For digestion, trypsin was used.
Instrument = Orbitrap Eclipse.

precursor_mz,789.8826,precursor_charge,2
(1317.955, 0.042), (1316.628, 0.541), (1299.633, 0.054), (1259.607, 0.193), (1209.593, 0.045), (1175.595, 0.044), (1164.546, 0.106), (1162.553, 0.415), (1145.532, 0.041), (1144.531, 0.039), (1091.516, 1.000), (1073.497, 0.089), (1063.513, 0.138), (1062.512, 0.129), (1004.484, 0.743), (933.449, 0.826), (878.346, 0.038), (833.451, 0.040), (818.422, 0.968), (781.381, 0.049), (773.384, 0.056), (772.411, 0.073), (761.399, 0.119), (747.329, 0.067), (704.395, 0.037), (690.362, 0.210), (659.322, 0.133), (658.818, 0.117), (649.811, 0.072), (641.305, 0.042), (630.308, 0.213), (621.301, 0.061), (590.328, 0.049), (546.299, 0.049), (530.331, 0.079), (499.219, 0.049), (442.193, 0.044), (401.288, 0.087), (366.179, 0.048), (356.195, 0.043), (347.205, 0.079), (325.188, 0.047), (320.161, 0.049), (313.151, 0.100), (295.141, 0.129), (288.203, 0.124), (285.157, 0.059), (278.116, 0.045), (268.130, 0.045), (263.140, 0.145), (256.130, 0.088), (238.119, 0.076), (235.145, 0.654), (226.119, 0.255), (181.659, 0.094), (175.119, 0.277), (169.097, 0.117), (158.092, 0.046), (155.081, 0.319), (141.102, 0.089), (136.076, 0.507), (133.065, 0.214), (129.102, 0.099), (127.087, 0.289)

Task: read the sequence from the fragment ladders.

Charge 2+ and m/z 789.8826 put the neutral mass of the precursor at 1577.751 Da.

y ions, from the C-terminus, starting at water plus a proton (19.018):
y1 175.119: +156.101 = R
y2 288.203: +113.084 = L/I
y3 401.288: +113.085 = L/I
y4 530.331: +129.043 = E
y5 690.362: +160.031 = C(+57.02)
y6 761.399: +71.037 = A
y7 818.422: +57.023 = G
y8 933.449: +115.027 = D
y9 1004.484: +71.035 = A
y10 1091.516: +87.032 = S
y11 1162.553: +71.037 = A
y12 1259.607: +97.054 = P
y13 1316.628: +57.021 = G
Delta (MH+ - last y): 262.13 = a gap that may be V + Y (this step gives no order)

b series, N-terminal residue first, counted from a proton (1.007):
b2 263.140: +262.133 = a gap that may be V + Y (this step gives no order)
b3 320.161: +57.021 = G

What the steps support is {262.133}GPASADGAC[Carbamidomethyl]ELLR; they leave the rest open. Any L could be I.

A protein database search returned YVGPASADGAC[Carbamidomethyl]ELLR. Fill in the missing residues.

Gap 262.133 -> YV (262.132)
Total: 1577.751 Da calculated, 1577.751 Da from the precursor.

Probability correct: 0.99
Fragment assignments: 1091.516 (y10), 818.422 (y7), 933.449 (y8), 1004.484 (y9), 235.145 (a2), 1316.628 (y13), 136.076 (imm(Y)), 1162.553 (y11), 155.081 (int GP), 127.087 (int GP-CO), 175.119 (y1), 226.119 (int GPA), 630.308 (y12 2+), 690.362 (y5), 1259.607 (y12), 263.140 (b2), 659.322 (y13 2+ isotope), 288.203 (y2), 761.399 (y6), 658.818 (y13 2+), 169.097 (int PA), 313.151 (int GPAS), 141.102 (int PA-CO), 1073.497 (y10-H2O), 256.130 (int PAS), 401.288 (y3), 530.331 (y4), 238.119 (int PAS-H2O), 649.811 (y13-H2O 2+), 621.301 (y12-H2O 2+), 320.161 (b3), 499.219 (int PASADG), 325.188 (int VGPA), 158.092 (y1-NH3), 442.193 (int PASAD), 1145.532 (y11-NH3)